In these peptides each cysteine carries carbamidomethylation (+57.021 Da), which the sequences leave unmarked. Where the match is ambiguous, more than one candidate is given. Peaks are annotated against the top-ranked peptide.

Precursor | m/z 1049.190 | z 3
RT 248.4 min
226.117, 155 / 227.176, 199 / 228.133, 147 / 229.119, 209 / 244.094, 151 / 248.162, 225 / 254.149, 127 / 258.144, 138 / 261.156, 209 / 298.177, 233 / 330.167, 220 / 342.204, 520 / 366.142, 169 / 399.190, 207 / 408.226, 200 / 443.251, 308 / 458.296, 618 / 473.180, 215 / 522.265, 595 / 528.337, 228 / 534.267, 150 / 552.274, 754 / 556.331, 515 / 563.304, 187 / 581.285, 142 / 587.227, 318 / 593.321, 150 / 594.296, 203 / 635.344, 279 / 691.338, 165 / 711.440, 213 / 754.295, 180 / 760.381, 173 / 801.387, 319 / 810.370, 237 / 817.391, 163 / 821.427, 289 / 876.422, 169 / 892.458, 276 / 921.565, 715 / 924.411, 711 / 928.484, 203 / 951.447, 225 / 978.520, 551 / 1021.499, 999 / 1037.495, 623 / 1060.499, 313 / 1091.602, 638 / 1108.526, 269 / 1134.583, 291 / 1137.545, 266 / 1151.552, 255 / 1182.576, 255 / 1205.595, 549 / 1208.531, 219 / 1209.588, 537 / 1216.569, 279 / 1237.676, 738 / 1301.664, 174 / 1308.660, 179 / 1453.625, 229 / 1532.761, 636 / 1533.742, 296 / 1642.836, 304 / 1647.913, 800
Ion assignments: y2 +NK = 261.156; y3 +F = 408.226; y4 +N = 522.265; y5 +I = 635.344; y6 +W = 821.427; y7 +A = 892.458; y8 +E = 1021.499; y9 +I = 1134.583; y13 = 1532.761; b2 +LL = 227.176; b4 +TD = 443.251; b5 +I = 556.331; b9 = 928.484; a5 = 528.337; int GVP = 254.149; int LTD = 330.167; int PCSQ = 473.180
Hits:
#1 LLTDIISDGVPCSQNPTEAIEAWINFNK | high, 90%
PTMs: only the fixed ones
Formula: C139H217N35O46S
Monoisotopic mass: 3144.5438 Da
Share of listed intensity explained: 27%
Bonds covered: 13 of 27
Measured neutral mass: 3144.548 Da
Stretches of unproven order: T3-D4, I6-G9, V10-N15, P16-A19, N27-K28

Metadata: Sample from Homo sapiens. Sample conditions: strain: OVISE; material: cultured cells; genotype: ARID1A mutant with tet-inducible wild-type ARID1A; treatment: doxycycline (ARID1A induction); dose: 1 µg/ml; time: 96 h; medium: RPMI 1640 with 10% fetal calf serum. Protein digestion was performed with trypsin. Fragmentation type: HCD.